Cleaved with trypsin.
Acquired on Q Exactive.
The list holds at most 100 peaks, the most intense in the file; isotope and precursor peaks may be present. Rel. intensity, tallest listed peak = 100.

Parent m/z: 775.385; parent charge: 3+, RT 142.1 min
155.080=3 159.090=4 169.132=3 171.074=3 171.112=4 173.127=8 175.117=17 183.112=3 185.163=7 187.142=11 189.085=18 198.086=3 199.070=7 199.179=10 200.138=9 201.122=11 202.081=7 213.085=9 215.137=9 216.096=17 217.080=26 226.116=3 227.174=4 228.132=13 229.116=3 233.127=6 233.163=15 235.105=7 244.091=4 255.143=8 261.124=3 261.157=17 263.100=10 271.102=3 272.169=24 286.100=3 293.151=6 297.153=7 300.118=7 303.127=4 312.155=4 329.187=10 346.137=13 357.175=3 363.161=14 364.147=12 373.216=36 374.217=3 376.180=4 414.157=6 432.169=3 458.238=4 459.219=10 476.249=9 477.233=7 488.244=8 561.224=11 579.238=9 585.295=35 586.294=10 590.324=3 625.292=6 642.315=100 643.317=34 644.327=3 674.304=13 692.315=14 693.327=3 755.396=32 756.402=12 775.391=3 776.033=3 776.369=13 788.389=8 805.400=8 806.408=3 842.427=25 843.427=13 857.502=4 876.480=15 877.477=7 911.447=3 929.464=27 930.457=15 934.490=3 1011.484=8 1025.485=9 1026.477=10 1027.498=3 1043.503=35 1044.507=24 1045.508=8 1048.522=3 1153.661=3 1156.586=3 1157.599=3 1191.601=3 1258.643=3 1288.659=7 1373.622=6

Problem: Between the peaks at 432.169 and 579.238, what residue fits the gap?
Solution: The interval measures 147.069 and matches phenylalanine (F), residue mass 147.068.

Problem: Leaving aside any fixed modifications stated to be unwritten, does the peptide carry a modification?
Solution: None.

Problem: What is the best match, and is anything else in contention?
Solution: SESQFLIFDTLNSSLGPDTPR
Probability: 99%

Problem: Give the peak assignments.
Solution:
m/z 175.117: y1
m/z 272.169: y2
m/z 373.216: y3
m/z 488.244: y4
m/z 585.295: y5
m/z 293.151: y5 2+
m/z 642.315: y6
m/z 755.396: y7
m/z 842.427: y8
m/z 929.464: y9
m/z 1043.503: y10
m/z 1156.586: y11
m/z 217.080: b2
m/z 432.169: b4
m/z 579.238: b5
m/z 692.315: b6
m/z 805.400: b7
m/z 255.143: y2-NH3
m/z 625.292: y6-NH3
m/z 911.447: y9-H2O
m/z 1025.485: y10-H2O
m/z 1026.477: y10-NH3
m/z 199.070: b2-H2O
m/z 286.100: b3-H2O
m/z 414.157: b4-H2O
m/z 561.224: b5-H2O
m/z 674.304: b6-H2O
m/z 189.085: a2
m/z 155.080: int(GP)
m/z 171.112: int(LG)
m/z 173.127: int(SL-CO)
m/z 183.112: int(SL-H2O)
m/z 187.142: int(TL-CO)
m/z 198.086: int(SQ-H2O)
m/z 199.179: int(LI-CO)
m/z 200.138: int(LN-CO)
m/z 201.122: int(SL)
m/z 202.081: int(NS)
m/z 213.085: int(PD)
m/z 215.137: int(TL)
m/z 216.096: int(SQ)
m/z 227.174: int(LI)
m/z 228.132: int(LN)
m/z 233.163: int(FL-CO)
m/z 235.105: int(FD-CO)
m/z 261.157: int(FL)
m/z 263.100: int(FD)
m/z 346.137: int(FDT-H2O)
m/z 363.161: int(SQF)
m/z 364.147: int(FDT)
m/z 476.249: int(SQFL)
m/z 477.233: int(IFDT)
m/z 374.217: y3 isotope
m/z 586.294: y5 isotope
m/z 643.317: y6 isotope
m/z 756.402: y7 isotope
m/z 806.408: b7 isotope
m/z 843.427: y8 isotope
m/z 1044.507: y10 isotope
m/z 1045.508: y10 2nd isotope
m/z 1157.599: y11 isotope

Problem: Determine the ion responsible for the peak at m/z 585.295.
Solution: The ion observed at m/z 585.295 is y5. It represents the last 5 residues (PDTPR), charge 1+.

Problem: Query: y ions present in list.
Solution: y1, y2, y3, y4, y5, y6, y7, y8, y9, y10 and y11.